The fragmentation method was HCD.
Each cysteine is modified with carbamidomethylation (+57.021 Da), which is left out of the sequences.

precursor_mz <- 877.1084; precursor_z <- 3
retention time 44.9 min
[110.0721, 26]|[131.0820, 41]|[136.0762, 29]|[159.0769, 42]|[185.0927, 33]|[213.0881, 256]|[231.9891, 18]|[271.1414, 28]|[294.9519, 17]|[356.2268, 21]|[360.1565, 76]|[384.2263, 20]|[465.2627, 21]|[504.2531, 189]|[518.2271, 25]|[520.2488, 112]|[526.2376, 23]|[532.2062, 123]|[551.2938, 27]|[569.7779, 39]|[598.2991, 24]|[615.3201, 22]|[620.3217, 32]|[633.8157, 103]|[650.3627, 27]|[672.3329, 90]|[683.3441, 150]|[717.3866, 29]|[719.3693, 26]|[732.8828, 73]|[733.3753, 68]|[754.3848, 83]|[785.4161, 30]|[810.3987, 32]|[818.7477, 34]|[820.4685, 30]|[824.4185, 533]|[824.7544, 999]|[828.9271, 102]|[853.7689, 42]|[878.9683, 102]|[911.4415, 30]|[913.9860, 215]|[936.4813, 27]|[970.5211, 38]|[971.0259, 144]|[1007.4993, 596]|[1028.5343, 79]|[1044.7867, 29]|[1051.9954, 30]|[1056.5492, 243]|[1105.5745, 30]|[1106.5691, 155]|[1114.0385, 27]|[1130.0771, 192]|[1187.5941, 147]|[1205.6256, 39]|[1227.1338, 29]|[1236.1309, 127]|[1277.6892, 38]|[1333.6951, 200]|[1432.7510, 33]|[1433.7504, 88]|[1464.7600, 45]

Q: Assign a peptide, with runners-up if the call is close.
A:
  ASPDFGDIAVSHVGAVVPTHGFSSFK, 0.99

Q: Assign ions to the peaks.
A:
110.0721,Imm-H
131.0820,a2
159.0769,b2
185.0927,internal-SP
213.0881,internal-PD
360.1565,internal-PDF
504.2531,y9 2+
518.2271,b5
532.2062,internal-PDFGD
598.2991,y5-NH3
615.3201,y5
672.3329,y6
785.4161,y15 2+
824.4185,y24 3+
824.7544,y24 3+ 13C
828.9271,y16 2+
913.9860,y18 2+
970.5211,y19 2+
1007.4993,y9
1056.5492,y21 2+
1106.5691,y10
1130.0771,y22 2+
1187.5941,y23 2+
1205.6256,y11
1227.1338,y24-H2O 2+
1236.1309,y24 2+
1333.6951,y13
1432.7510,y14